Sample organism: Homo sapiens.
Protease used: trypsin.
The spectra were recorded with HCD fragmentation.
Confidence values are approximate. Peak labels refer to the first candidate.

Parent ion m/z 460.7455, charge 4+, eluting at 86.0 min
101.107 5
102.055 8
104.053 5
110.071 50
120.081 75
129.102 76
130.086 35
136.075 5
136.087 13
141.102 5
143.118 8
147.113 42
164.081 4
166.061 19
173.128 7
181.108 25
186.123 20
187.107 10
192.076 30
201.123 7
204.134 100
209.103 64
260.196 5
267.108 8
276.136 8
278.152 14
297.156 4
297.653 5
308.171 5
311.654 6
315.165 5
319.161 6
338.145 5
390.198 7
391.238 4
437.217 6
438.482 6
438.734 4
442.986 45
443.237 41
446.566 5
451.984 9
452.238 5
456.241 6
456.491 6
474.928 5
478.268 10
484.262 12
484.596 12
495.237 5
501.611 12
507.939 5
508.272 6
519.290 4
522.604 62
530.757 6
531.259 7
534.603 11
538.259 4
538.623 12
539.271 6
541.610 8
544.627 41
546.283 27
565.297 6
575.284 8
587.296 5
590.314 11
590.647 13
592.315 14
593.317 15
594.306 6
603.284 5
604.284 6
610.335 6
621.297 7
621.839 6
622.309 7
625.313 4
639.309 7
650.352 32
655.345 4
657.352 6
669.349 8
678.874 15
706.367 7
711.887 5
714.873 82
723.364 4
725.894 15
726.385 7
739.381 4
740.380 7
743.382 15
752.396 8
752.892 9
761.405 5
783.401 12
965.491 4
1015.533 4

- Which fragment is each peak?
  * 147.113 = y(1)
* 204.134 = y(2)
* 319.161 = y(3)
* 390.198 = y(4)
* 650.352 = y(6)
* 501.611 = y(14)^3
* 544.627 = y(15)^3
* 590.314 = y(16)^3
* 442.986 = y(16)^4
* 209.103 = b(2)
* 338.145 = b(3)
* 622.309 = b(6)
* 311.654 = b(6)^2
* 539.271 = b(10)^2
* 669.349 = b(12)^2
* 446.566 = b(12)^3
* 725.894 = b(13)^2
* 484.262 = b(13)^3
* 761.405 = b(14)^2
* 507.939 = b(14)^3
* 546.283 = b(15)^3
* 565.297 = b(16)^3
* 129.102 = y(1)-H2O
* 130.086 = y(1)-NH3
* 186.123 = y(2)-H2O
* 187.107 = y(2)-NH3
* 678.874 = y(12)-H2O^2
* 495.237 = b(9)-NH3^2
* 530.757 = b(10)-NH3^2
* 587.296 = b(11)-NH3^2
* 752.396 = b(14)-H2O^2
* 752.892 = b(14)-NH3^2
* 181.108 = a(2)
* 594.306 = a(6)
* 456.241 = precursor-H2O^4
* 456.491 = precursor-NH3^4
* 267.108 = internal HE
* 101.107 = K immonium
* 102.055 = E immonium
* 104.053 = M immonium
* 110.071 = H immonium
* 120.081 = F immonium
* 443.237 = y(16)^4+i
* 484.596 = b(13)^3+i
* 508.272 = b(14)^3+i
* 531.259 = b(10)-NH3^2+i
* 590.647 = y(16)^3+i

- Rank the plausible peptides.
  AHEGARPMRAIFLADGK
P(correct): 0.99